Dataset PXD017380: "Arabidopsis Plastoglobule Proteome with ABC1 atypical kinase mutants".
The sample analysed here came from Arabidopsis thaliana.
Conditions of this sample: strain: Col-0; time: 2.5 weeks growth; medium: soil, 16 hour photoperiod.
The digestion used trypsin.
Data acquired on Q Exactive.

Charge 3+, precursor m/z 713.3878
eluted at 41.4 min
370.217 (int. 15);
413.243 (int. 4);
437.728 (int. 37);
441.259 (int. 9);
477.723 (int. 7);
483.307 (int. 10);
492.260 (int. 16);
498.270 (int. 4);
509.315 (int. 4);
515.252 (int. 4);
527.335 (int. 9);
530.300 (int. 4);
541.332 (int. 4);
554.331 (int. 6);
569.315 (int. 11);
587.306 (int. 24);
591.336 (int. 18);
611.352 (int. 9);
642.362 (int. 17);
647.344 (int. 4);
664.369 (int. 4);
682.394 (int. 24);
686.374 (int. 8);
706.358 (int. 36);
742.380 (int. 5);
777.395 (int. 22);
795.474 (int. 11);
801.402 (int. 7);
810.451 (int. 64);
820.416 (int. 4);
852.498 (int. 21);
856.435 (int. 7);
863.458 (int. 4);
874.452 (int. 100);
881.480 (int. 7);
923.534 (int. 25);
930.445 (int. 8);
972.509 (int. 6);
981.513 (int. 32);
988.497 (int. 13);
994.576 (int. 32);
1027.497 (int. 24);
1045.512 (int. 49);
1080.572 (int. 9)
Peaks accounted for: y4 492.260 | y5 591.336 | y6 706.358 | y7 777.395 | y8 874.452 | y8^2 437.728 | y9 988.497 | y10 1045.512 | b7 554.331 | b8 611.352 | b9 682.394 | b10 795.474 | b11 852.498 | b12 923.534 | b13 994.576 | y5-64 527.335 | y6-64 642.362 | y8-64 810.451 | y8-18 856.435 | y10-64 981.513 | y10-18 1027.497
Proposed peptide: IGAGAIAGAIGAAVGNPADVAM(+15.99)VR
Probability correct: 99%
Other possibilities: nothing close
Modified residues: oxidation on M22 | Molecular formula: C91H156N28O29S | Error: +4.8 ppm | Matched intensity: 77% | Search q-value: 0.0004 | Neutral mass: 2137.142 Da
Probably co-isolated: VYALDAVFDNPEDVPEDVK (3+), giving y5 587.306 | y6 686.374 | y7 801.402 | y8 930.445